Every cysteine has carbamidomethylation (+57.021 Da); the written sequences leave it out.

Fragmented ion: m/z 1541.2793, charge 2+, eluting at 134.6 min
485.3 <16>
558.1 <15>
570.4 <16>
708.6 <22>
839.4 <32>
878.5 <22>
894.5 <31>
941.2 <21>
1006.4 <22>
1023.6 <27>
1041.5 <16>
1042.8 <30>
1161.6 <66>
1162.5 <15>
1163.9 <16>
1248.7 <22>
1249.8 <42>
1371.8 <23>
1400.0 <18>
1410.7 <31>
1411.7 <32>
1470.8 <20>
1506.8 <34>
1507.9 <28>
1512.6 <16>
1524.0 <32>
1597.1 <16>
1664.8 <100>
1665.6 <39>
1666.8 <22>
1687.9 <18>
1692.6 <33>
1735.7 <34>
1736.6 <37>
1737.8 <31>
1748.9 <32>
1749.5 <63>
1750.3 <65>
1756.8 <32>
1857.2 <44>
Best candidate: LQVAAGMANPSPPVGPALGQQGVNIMEFCK
Match probability: 60%
Alternatives: something else, 40%
Precursor neutral mass: 3080.544 Da
Matched peaks:
839.4 → b9-NH3
941.2 → y7
1023.6 → b11-NH3 or y8-NH3
1410.7 → y12
1470.8 → b16-NH3
1524.0 → y13
1748.9 → y16
1857.2 → b20

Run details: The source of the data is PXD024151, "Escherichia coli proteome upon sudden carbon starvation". The origin of the sample is Escherichia coli. The study compares the proteome of Escherichia coli in exponential growth in LB with cells that were suddenly shifted to carbon-free M9 salts for 4 hours. Each condition has two biological replicates, analysed label-free. Sample conditions: material: cells. The proteins had been digested by trypsin. Instrument and fragmentation method: LTQ Orbitrap Elite, CID. Fragments were measured at unit resolution, so match them within 0.5 m/z.